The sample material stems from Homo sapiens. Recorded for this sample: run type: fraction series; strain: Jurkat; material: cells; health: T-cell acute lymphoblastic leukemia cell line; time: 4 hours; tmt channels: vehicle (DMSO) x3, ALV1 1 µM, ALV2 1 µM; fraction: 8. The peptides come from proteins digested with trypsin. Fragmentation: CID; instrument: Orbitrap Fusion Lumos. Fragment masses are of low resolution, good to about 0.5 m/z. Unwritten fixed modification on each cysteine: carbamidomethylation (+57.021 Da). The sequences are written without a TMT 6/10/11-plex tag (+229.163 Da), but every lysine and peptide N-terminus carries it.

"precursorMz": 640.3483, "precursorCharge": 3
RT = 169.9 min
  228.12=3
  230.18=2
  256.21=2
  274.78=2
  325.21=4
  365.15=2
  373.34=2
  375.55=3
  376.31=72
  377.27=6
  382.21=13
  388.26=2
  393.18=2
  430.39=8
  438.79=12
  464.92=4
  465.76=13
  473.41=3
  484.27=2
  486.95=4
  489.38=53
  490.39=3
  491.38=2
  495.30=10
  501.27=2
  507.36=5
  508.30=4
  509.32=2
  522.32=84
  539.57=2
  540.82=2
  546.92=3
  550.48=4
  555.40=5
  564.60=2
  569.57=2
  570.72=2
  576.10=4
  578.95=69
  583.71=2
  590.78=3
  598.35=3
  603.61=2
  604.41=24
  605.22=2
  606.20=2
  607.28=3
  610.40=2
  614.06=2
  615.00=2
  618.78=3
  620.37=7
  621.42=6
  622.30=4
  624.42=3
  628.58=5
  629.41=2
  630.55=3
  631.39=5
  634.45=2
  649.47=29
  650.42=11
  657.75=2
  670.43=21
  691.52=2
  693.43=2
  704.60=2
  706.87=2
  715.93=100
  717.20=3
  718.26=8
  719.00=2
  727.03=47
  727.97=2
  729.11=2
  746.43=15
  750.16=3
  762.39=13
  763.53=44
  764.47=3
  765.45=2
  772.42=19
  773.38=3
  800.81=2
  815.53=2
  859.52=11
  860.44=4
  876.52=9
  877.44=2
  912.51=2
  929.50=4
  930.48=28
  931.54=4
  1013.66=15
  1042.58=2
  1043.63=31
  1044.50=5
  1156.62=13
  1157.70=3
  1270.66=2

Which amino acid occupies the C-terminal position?
K, that is, lysine.

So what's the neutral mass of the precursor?
It is 1918.023 Da, since (m/z − 1.00728) × 3 gives that value.

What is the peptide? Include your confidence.
WCADPALLNCLK (99%)

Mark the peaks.
325.21 (y3^2), 376.31 (y1), 377.27 (y1 13C), 430.39 (b5^2), 438.79 (y5^2), 465.76 (b6^2), 489.38 (y2), 490.39 (y2 13C), 495.30 (y6^2), 522.32 (b7^2), 578.95 (b8^2), 631.39 (y3-H2O), 649.47 (y3), 650.42 (y3 13C), 715.93 (b10^2), 746.43 (y4-NH3), 762.39 (b4), 763.53 (y4), 764.47 (y4 13C), 772.42 (b11^2), 859.52 (b5 or y5-NH3), 876.52 (y5), 877.44 (y5 13C), 930.48 (b6), 931.54 (b6 13C), 1043.63 (b7), 1044.50 (b7 13C), 1156.62 (b8), 1270.66 (b9)